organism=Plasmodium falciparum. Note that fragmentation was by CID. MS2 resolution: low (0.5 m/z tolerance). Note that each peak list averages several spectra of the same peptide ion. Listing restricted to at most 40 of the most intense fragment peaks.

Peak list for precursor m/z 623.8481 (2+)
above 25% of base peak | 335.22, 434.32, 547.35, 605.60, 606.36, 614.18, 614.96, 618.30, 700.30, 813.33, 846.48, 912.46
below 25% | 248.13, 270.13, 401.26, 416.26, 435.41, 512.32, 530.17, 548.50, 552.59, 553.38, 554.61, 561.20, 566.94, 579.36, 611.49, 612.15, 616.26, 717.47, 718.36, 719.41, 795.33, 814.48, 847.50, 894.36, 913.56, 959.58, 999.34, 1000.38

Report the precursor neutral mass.
1245.682 Da, the result of (m/z minus 1.00728) times 2.

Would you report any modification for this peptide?
No.

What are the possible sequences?
ASEIEVAIVSTK 99%

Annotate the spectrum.
precursor-H2O(2+) = 614.96 | b9 = 912.46 | y3 = 335.22 | y4 = 434.32 | y5 = 547.35 | b8 = 813.33 | y8 = 846.48 | b7 = 700.30 | y6 = 618.30 | y9 = 959.58 | y7 = 717.47 | b5 = 530.17 | b4 = 401.26 | y2 = 248.13 | y5 M+1 = 548.50 | b9 M+1 = 913.56 | y4 M+1 = 435.41 | y4-H2O = 416.26 | b8-H2O = 795.33 | b5-H2O = 512.32 | y7 M+1 = 718.36 | y8 M+1 = 847.50 | y11-H2O(2+) = 579.36 | b3-H2O = 270.13 | b8 M+1 = 814.48

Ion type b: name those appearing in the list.
b4, b5, b7, b8 and b9.